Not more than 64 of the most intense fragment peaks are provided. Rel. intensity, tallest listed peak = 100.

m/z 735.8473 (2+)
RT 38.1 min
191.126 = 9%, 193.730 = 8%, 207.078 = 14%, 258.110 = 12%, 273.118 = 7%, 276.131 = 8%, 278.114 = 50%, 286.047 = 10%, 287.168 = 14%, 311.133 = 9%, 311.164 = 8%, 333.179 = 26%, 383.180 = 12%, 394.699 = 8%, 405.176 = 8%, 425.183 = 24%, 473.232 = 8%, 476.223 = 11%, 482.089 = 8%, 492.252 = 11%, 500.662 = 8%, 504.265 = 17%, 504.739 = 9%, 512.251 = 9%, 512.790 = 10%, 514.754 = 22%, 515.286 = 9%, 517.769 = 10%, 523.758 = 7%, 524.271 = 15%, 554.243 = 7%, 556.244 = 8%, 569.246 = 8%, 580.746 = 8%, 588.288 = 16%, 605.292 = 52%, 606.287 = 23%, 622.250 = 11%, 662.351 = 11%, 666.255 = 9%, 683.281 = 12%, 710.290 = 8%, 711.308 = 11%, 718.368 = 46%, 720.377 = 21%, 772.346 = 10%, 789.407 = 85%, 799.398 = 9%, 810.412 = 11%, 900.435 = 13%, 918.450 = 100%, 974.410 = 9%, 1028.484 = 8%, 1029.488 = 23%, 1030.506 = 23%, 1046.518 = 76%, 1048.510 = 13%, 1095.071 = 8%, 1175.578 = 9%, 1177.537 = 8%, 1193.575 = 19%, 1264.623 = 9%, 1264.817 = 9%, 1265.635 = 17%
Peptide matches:
1. [+43.0058]-YAFQEALNSAGEK (confidence 85%)
Bonds covered: 8 of 12
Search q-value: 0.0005
Residues the ladder does not order: N8-A10, G11-K13
Peak identities: 207.078 = b1 | 258.110 = QE internal | 273.118 = NSA internal | 278.114 = b2 | 333.179 = y3 | 405.176 = FQE internal | 425.183 = b3 | 473.232 = y5-H2O | 514.754 = y10-H2O^2+ | 523.758 = y10^2+ | 588.288 = y11-H2O^2+ | 605.292 = y6 | 718.368 = y7 | 789.407 = y8 | 900.435 = y9-H2O | 918.450 = y9 | 1028.484 = y10-H2O | 1029.488 = y10-NH3 | 1046.518 = y10 | 1175.578 = y11-H2O | 1177.537 = b11-H2O | 1193.575 = y11 | 1264.623 = y12

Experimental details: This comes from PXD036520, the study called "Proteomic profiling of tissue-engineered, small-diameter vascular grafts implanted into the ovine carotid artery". Sample from Ovis aries. Enzyme: trypsin. Run on timsTOF Pro.